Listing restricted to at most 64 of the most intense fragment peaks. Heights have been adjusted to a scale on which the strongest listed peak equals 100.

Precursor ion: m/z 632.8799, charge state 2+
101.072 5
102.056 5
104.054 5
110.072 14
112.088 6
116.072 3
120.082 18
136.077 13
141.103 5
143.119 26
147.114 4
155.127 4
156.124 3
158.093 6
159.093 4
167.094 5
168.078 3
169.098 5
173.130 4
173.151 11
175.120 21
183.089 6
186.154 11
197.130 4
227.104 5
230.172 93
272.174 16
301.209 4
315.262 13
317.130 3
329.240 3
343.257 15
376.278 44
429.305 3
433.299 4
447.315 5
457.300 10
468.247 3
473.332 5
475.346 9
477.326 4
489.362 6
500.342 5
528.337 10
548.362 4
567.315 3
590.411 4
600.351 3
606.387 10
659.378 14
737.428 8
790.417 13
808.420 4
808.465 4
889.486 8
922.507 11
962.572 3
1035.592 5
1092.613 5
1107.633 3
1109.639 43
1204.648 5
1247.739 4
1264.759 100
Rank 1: (+229.16)-LNAMMVK(+229.16)
Estimated confidence: near certain
Chemical formula: C50[13C]8H103N11[15N]2O13S2
Calculated mass: 1263.7449 Da
Precursor error: +0.3 ppm
Organism: Cupriavidus necator
Observed mass: 1263.745 Da
Order not fixed by the main ion series: none
Ion assignments:
376.278  y1
475.346  y2
606.387  y3
737.428  y4
808.465  y5
922.507  y6
343.257  b1
457.300  b2
528.337  b3
659.378  b4
790.417  b5
889.486  b6
315.262  a1
429.305  a2
500.342  a3
1264.759  prec
317.130  internal NAM
104.054  imm. M
230.172  cleaved tag

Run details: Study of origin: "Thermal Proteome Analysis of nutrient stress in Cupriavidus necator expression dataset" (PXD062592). Sample species: Cupriavidus necator H16. Experimental condition: strain: H16; material: cells. For digestion, trypsin was used. Instrument used: Q Exactive. Peaks come from MaxQuant's processed lists, in which most multiply charged fragments are given as 1+.